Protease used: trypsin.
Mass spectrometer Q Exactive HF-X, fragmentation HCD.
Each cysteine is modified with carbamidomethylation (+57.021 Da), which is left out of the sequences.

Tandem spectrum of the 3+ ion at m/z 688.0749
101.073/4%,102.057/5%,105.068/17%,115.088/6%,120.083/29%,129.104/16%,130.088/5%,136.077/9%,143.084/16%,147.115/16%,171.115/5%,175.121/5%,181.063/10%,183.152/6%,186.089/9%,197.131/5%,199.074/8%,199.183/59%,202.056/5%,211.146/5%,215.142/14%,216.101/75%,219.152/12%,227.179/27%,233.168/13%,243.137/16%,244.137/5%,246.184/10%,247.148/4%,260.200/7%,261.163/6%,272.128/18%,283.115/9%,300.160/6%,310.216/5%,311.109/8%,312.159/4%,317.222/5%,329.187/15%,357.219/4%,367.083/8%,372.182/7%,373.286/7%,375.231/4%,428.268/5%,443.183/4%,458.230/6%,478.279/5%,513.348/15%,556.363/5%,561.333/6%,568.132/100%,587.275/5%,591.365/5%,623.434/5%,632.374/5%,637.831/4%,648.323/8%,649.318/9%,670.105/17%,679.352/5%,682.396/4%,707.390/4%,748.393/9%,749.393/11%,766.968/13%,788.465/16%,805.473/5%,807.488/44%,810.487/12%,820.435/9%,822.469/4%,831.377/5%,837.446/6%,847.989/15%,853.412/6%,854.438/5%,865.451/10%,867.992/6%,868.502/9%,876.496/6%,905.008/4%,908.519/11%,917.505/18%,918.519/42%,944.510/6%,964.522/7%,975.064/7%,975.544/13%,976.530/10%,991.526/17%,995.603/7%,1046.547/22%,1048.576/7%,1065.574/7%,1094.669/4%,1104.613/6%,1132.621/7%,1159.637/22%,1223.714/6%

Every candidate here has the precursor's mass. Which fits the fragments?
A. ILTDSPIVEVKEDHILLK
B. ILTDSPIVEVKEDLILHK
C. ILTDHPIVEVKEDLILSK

ILTDSPIVEVKEDHILLK, listed as A.

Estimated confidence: 0.99
Matched peaks:
immonium E: 102.057
y1-18: 129.104
y1-17: 130.088
y1: 147.115
a2: 199.183
b2: 227.179
y2: 260.200
b3-18: 310.216
internal-EVK: 357.219
y3: 373.286
y5: 623.434
prec-17(3+): 682.396
y13(2+): 766.968
y14(2+): 810.487
y15(2+): 867.992
y16(2+): 918.519
y17(2+): 975.064
y8: 995.603
y9: 1094.669
y10: 1223.714
Another precursor seems to contribute: AAEIDADVILM[+15.9949]AK [z=2] - b2 143.084, b3 272.128, y4 478.279, y5 591.365, y8 876.496, y9 991.526, y10 1104.613